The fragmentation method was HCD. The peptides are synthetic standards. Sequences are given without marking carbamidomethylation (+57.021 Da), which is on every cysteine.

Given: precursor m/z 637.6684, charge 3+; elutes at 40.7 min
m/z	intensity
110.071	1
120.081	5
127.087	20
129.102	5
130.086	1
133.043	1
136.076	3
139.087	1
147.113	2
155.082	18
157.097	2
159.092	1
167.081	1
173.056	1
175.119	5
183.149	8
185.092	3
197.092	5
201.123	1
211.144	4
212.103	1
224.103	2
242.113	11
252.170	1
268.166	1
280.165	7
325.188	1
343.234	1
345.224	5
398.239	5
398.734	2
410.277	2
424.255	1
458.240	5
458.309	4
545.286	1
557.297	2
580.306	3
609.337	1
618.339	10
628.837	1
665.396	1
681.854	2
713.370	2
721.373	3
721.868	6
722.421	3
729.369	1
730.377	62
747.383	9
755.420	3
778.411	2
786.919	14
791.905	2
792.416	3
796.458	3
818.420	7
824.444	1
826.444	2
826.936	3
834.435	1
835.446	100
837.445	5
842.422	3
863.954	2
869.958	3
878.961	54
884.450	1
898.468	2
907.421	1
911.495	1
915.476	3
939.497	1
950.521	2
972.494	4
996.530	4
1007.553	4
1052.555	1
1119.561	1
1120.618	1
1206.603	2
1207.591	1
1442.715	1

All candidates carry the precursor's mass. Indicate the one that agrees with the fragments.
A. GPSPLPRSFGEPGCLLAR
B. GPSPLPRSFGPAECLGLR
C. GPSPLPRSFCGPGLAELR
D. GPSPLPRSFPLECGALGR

It's B: GPSPLPRSFGPAECLGLR. Per candidate, the matched b and y ions number 15 for A, 20 for B, 12 for C and 13 for D.

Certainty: confident
Peak labels: 175.119 y1, 345.224 y3, 458.309 y4, 618.339 y5, 747.383 y6, 818.420 y7, 915.476 y8, 458.240 y8++, 972.494 y9, 1119.561 y10, 1206.603 y11, 681.854 y12++, 730.377 y13++, 786.919 y14++, 835.446 y15++, 557.297 y15+++, 878.961 y16++, 155.082 b2, 242.113 b3, 939.497 b9, 996.530 b10, 729.369 y6-H2O, 1442.715 y13-NH3, 721.373 y13-H2O++, 721.868 y13-NH3++, 778.411 y14-NH3++, 826.444 y15-H2O++, 826.936 y15-NH3++, 869.958 y16-H2O++, 224.103 b3-H2O, 127.087 a2, 157.097 int PS-CO, 167.081 int PS-H2O, 183.149 int PL-CO, 185.092 int PS, 211.144 int PL, 545.286 int PRSFG, 120.081 immonium F, 133.043 immonium C(cam)